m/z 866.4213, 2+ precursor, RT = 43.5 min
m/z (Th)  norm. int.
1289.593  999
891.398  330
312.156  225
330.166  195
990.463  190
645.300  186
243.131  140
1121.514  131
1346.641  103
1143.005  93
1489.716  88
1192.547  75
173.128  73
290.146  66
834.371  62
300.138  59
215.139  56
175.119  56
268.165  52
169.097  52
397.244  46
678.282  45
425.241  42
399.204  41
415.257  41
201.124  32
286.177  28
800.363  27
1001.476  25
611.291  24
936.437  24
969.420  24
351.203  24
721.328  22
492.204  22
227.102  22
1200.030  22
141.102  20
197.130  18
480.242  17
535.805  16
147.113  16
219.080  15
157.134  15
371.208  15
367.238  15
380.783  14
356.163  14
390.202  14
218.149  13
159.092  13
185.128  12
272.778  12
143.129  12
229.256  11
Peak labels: 141.102 is int(PA-CO), 159.092 is imm W, 169.097 is int(PA), 173.128 is int(SL-CO), 175.119 is y(1), 201.124 is int(SL), 215.139 is a(2), 243.131 is b(2), 290.146 is y(2), 300.138 is int(PAM), 312.156 is b(3)-H2O, 330.166 is b(3), 399.204 is int(PAMV), 425.241 is b(4)-H2O, 492.204 is y(4), 645.300 is y(12)(2+), 678.282 is y(5), 834.371 is y(7), 891.398 is y(8), 990.463 is y(9), 1121.514 is y(10), 1192.547 is y(11), 1289.593 is y(12), 1489.716 is y(14)
Matches:
1. LESLPAMVGGVWSDDR [high]
Molecular formula: C75H118N20O25S
Precursor error: -1.0 ppm
Cleavages seen: 12 of 15
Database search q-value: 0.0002
Observed mass: 1730.828 Da

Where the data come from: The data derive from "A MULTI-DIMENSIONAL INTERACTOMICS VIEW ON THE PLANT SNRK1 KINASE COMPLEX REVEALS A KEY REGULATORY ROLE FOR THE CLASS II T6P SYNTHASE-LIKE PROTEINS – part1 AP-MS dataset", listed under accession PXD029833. Sample origin: Arabidopsis thaliana. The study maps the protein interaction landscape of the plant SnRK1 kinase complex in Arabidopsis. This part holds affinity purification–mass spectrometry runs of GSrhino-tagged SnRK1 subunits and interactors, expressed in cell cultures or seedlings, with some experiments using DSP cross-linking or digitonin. Digestion was done with trypsin.